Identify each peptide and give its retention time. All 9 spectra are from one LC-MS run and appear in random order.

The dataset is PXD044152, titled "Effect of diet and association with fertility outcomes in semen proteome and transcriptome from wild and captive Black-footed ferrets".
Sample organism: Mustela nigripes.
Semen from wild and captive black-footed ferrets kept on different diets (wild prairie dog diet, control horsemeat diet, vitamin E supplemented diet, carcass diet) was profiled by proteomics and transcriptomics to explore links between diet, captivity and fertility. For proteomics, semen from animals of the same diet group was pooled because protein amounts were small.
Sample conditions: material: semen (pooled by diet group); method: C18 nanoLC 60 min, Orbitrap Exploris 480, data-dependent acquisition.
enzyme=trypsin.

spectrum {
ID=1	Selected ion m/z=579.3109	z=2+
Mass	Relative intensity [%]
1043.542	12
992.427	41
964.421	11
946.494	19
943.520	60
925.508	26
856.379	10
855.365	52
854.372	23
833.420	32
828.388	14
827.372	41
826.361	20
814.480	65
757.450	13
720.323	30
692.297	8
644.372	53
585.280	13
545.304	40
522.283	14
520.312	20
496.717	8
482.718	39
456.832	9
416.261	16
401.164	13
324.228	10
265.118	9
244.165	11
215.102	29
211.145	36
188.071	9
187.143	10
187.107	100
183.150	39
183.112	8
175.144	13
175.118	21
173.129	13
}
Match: DVEGLVEQIR (high)
Fragment annotation:
y1	175.118
a2	187.107
b2	215.102
b4	401.164
y3	416.261
y4	545.304
y5	644.372
y6	757.450
y7	814.480
y8-H2O	925.508
y8	943.520
Eluted at 34.0 min

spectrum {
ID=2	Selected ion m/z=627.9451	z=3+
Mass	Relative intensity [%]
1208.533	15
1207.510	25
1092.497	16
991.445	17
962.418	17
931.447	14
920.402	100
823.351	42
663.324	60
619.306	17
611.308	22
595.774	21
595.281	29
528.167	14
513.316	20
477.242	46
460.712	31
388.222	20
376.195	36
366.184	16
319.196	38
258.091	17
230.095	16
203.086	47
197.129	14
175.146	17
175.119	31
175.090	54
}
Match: MAADASKDTAPC[+57.0215]WTGSGR (high)
Fragment annotation:
a2	175.090
y1	175.119
b2	203.086
internal PC[+57.0215]-CO	230.095
internal PC[+57.0215]	258.091
y4	376.195
y8++	460.712
y5	477.242
y6	663.324
y7	823.351
y8	920.402
b10	962.418
y9	991.445
y10	1092.497
y11	1207.510
Eluted at 13.2 min

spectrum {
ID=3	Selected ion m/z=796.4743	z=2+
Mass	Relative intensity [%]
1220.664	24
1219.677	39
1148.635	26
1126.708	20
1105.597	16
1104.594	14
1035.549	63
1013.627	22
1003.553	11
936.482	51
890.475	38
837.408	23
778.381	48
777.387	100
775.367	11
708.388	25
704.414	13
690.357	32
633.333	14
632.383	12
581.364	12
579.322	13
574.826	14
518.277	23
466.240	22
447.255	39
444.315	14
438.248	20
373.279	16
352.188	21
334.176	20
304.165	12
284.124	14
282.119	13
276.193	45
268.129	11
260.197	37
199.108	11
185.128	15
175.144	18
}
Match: ALSGHLEEVVLALLK (high)
Fragment annotation:
b2	185.128
y2	260.197
internal SGH	282.119
y3	373.279
a5	438.248
y4	444.315
b5	466.240
b10++	518.277
b11++	574.826
b6	579.322
y11++	632.383
b7-H2O	690.357
y13++	704.414
b8	837.408
b9	936.482
y9	1013.627
b10	1035.549
y10	1126.708
b11	1148.635
b12	1219.677
Eluted at 47.3 min

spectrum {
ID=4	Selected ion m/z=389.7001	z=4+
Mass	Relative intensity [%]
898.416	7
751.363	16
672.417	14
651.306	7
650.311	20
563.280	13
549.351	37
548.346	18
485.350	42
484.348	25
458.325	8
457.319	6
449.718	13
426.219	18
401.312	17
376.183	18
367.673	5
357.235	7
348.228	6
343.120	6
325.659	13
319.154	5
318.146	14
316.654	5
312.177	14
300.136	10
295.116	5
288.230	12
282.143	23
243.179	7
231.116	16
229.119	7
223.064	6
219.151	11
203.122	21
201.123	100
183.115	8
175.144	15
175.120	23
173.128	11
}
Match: MVSLQVFTSHNHR (high)
Fragment annotation:
y1	175.120
a2	203.122
b2	231.116
y4++	282.143
b3-H2O	300.136
y2	312.177
y5-H2O++	316.654
b3	318.146
y5++	325.659
y6-NH3++	367.673
y6++	376.183
y3	426.219
y7++	449.718
y4	563.280
y5	650.311
y6	751.363
Eluted at 21.7 min

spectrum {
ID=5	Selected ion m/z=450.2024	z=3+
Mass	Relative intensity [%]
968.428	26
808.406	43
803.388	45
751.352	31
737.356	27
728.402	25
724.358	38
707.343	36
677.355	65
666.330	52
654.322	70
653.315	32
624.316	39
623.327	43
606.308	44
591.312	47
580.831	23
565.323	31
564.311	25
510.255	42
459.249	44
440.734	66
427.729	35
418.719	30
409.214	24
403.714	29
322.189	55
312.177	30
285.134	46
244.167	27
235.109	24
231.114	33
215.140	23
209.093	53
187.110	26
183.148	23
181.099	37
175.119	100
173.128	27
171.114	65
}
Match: EPGPC[+57.0215]MAFFHR (high)
Fragment annotation:
y1	175.119
b2-H2O	209.093
y2	312.177
y3	459.249
y4	606.308
y5	677.355
y6	808.406
y7	968.428
Eluted at 26.3 min

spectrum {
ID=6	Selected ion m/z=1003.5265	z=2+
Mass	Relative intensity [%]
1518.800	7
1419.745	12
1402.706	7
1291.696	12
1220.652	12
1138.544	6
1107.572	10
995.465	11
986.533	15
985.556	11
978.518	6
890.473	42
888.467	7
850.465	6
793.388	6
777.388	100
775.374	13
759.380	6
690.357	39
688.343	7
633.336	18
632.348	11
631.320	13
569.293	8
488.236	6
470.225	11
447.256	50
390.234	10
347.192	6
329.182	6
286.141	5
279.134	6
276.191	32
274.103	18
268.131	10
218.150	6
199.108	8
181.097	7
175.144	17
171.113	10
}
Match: SGELTVQALEQFASVVEAK (high)
Fragment annotation:
y2	218.150
b3	274.103
y3-H2O	329.182
y3	347.192
b5-H2O	470.225
b5	488.236
b6-H2O	569.293
y8	850.465
y9	978.518
y10	1107.572
y11	1220.652
y12	1291.696
y13	1419.745
Eluted at 47.9 min

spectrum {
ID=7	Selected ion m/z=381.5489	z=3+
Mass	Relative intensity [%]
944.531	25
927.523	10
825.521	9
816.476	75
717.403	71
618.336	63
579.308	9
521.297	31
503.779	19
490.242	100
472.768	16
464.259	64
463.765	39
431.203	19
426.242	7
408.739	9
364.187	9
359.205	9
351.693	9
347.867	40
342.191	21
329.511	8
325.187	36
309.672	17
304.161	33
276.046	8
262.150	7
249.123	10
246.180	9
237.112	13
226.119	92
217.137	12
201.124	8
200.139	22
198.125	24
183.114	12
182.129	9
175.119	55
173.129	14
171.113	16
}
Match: TPQVVKWER (high)
Fragment annotation:
a2	171.113
y1	175.119
internal PQ-CO	198.125
internal PQ	226.119
y3-NH3++	237.112
y2	304.161
y4++	309.672
internal PQV	325.187
y8+++	347.867
y5++	359.205
y6++	408.739
y7-H2O++	463.765
y7-NH3++	464.259
y7++	472.768
y3	490.242
y8++	521.297
y4	618.336
y5	717.403
y6	816.476
y7	944.531
Eluted at 13.4 min

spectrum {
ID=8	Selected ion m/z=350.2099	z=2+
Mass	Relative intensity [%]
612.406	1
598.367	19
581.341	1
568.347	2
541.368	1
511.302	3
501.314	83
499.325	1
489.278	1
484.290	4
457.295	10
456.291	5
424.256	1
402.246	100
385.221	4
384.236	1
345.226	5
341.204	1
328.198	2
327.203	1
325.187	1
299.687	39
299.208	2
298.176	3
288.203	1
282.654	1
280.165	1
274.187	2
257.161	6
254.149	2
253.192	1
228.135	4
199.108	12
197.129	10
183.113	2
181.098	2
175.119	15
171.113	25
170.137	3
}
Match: TPVGAVR (high)
Fragment annotation:
a2	171.113
y1	175.119
b2-H2O	181.098
internal PV	197.129
b2	199.108
internal VGA	228.135
internal PVG	254.149
y2-NH3	257.161
y2	274.187
b3-H2O	280.165
b3	298.176
y6++	299.687
internal PVGA	325.187
internal VGAV	327.203
y3-NH3	328.198
p-H2O++	341.204
y3	345.226
y4-H2O	384.236
y4-NH3	385.221
y4	402.246
internal PVGAV	424.256
y5-NH3	484.290
y5	501.314
y6-NH3	581.341
y6	598.367
Eluted at 9.1 min

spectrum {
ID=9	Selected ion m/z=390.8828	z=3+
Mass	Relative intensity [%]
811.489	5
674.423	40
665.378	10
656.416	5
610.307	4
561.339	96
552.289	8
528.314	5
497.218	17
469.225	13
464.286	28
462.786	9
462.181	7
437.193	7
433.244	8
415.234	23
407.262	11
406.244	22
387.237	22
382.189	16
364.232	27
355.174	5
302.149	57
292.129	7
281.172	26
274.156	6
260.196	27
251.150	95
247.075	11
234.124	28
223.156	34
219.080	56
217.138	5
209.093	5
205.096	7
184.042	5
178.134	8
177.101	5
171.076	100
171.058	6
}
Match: DMLHLPGFLK (high)
Fragment annotation:
internal GF-CO	177.101
internal GF	205.096
a2	219.080
internal LH-CO	223.156
b2	247.075
internal LH	251.150
y2	260.196
y5++	281.172
internal PGF	302.149
internal LHL	364.232
internal MLH	382.189
y7++	406.244
y3	407.262
internal LPGF	415.234
y8++	462.786
y4	464.286
a4	469.225
b4	497.218
y9++	528.314
y5	561.339
b5	610.307
y6	674.423
y7	811.489
Eluted at 40.2 min